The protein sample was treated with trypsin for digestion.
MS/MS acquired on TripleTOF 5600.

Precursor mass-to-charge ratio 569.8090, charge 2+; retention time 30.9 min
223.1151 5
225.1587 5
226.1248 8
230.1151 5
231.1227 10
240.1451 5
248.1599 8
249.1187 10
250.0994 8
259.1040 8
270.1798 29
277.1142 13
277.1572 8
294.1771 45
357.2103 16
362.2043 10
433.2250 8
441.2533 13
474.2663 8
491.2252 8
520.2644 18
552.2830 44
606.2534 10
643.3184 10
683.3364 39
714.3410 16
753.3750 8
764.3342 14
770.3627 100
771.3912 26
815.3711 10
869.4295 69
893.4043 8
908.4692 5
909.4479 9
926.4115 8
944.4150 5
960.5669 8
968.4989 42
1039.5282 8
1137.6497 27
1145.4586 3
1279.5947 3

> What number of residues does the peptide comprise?
Residues: 11.

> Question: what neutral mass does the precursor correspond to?
Subtract 1.00728 from the m/z and multiply the result by 2: 1137.603 Da.

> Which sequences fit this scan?
VAVVSYSANTK
How sure: near certain

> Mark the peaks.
{"248.1599": "y2", "270.1798": "b3", "357.2103": "int(AVVS)", "362.2043": "y3", "520.2644": "y5", "683.3364": "y6", "770.3627": "y7", "869.4295": "y8", "968.4989": "y9", "1039.5282": "y10"}